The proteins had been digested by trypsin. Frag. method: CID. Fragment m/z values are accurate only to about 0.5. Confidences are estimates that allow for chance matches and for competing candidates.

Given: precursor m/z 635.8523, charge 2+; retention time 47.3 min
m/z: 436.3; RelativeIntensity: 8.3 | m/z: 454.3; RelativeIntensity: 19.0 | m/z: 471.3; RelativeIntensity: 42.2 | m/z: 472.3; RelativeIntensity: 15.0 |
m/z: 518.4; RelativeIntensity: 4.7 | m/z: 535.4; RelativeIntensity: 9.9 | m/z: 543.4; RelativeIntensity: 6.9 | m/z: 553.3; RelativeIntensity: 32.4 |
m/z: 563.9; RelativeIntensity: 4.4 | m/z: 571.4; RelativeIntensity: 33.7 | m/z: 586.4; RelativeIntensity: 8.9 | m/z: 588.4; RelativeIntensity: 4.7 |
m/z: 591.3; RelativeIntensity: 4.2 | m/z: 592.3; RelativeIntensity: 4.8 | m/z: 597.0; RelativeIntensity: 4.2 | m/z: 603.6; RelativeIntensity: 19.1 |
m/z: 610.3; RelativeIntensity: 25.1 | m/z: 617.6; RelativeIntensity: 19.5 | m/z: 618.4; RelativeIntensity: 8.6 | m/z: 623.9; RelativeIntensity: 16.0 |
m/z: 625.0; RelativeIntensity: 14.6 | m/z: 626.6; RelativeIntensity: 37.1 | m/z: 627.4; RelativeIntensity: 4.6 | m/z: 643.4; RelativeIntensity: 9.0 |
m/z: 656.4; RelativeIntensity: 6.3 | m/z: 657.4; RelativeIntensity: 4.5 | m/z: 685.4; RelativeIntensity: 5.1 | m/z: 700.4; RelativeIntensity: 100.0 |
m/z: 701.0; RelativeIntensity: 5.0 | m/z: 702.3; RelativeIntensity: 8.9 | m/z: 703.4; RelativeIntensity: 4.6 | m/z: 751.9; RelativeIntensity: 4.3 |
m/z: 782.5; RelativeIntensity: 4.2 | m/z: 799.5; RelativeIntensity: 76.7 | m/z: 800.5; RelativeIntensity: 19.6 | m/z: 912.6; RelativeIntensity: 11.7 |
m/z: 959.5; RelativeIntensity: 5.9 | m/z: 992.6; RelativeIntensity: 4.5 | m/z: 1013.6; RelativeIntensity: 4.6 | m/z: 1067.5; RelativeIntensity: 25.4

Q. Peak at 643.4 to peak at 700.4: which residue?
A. Observed difference: 57.0. Matching residue: glycine (G). Residue mass: 57.0.

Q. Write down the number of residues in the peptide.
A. Length: 14 residues.

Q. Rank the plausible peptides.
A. GSLTLVGGDPGIGK (high)

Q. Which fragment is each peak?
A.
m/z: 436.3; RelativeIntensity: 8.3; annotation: ? | m/z: 454.3; RelativeIntensity: 19.0; annotation: b5-H2O or y5-NH3 | m/z: 471.3; RelativeIntensity: 42.2; annotation: y5 | m/z: 472.3; RelativeIntensity: 15.0; annotation: b5 |
m/z: 518.4; RelativeIntensity: 4.7; annotation: ? | m/z: 535.4; RelativeIntensity: 9.9; annotation: ? | m/z: 543.4; RelativeIntensity: 6.9; annotation: a6 | m/z: 553.3; RelativeIntensity: 32.4; annotation: b6-H2O |
m/z: 563.9; RelativeIntensity: 4.4; annotation: y12²⁺ | m/z: 571.4; RelativeIntensity: 33.7; annotation: b6 | m/z: 586.4; RelativeIntensity: 8.9; annotation: y6 | m/z: 588.4; RelativeIntensity: 4.7; annotation: ? |
m/z: 591.3; RelativeIntensity: 4.2; annotation: ? | m/z: 592.3; RelativeIntensity: 4.8; annotation: ? | m/z: 597.0; RelativeIntensity: 4.2; annotation: ? | m/z: 603.6; RelativeIntensity: 19.1; annotation: ? |
m/z: 610.3; RelativeIntensity: 25.1; annotation: b7-H2O | m/z: 617.6; RelativeIntensity: 19.5; annotation: ? | m/z: 618.4; RelativeIntensity: 8.6; annotation: ? | m/z: 623.9; RelativeIntensity: 16.0; annotation: ? |
m/z: 625.0; RelativeIntensity: 14.6; annotation: ? | m/z: 626.6; RelativeIntensity: 37.1; annotation: precursor-H2O²⁺ | m/z: 627.4; RelativeIntensity: 4.6; annotation: ? | m/z: 643.4; RelativeIntensity: 9.0; annotation: y7 |
m/z: 656.4; RelativeIntensity: 6.3; annotation: ? | m/z: 657.4; RelativeIntensity: 4.5; annotation: ? | m/z: 685.4; RelativeIntensity: 5.1; annotation: b8 | m/z: 700.4; RelativeIntensity: 100.0; annotation: y8 |
m/z: 701.0; RelativeIntensity: 5.0; annotation: ? | m/z: 702.3; RelativeIntensity: 8.9; annotation: ? | m/z: 703.4; RelativeIntensity: 4.6; annotation: ? | m/z: 751.9; RelativeIntensity: 4.3; annotation: ? |
m/z: 782.5; RelativeIntensity: 4.2; annotation: ? | m/z: 799.5; RelativeIntensity: 76.7; annotation: y9 | m/z: 800.5; RelativeIntensity: 19.6; annotation: b9 | m/z: 912.6; RelativeIntensity: 11.7; annotation: y10 |
m/z: 959.5; RelativeIntensity: 5.9; annotation: ? | m/z: 992.6; RelativeIntensity: 4.5; annotation: ? | m/z: 1013.6; RelativeIntensity: 4.6; annotation: y11 | m/z: 1067.5; RelativeIntensity: 25.4; annotation: b12

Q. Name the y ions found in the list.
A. y5, y6, y7, y8, y9, y10, y11 and y12.